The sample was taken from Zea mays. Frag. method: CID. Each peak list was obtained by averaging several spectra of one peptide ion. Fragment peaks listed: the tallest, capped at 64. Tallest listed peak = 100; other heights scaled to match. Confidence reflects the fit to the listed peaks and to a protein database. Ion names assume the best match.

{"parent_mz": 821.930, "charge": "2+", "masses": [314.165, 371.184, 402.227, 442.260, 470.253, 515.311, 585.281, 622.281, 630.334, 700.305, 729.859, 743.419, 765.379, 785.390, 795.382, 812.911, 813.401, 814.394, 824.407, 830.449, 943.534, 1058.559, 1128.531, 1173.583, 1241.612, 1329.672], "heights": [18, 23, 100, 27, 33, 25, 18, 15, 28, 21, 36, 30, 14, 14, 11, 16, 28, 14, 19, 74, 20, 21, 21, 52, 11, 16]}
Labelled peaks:
402.227 → y4+
515.311 → y5+ +I
630.334 → y6+ +D
743.419 → y7+ +L
830.449 → y8+ +S
943.534 → y9+ +L
1058.559 → y10+ +D
1173.583 → y11+ +D
1329.672 → y13+ +GV
729.859 → y14++ +E
765.379 → y15++ +A
314.165 → b3+ +LAE
371.184 → b4+ +G
470.253 → b5+ +V
585.281 → b6+ +D
700.305 → b7+ +D
1128.531 → b11+
1241.612 → b12+ +I
795.382 → b8-H2O+
442.260 → a5+
812.911 → parent-H2O++
813.401 → parent-H2O++ 13C
Candidate sequences:
- LAEGVDDLSLDIPSAK | 0.99
Mods: none
Elemental formula: C71H119N17O27
Monoisotopic mass: 1641.8461 Da
Residues the ladder does not order: P13-K16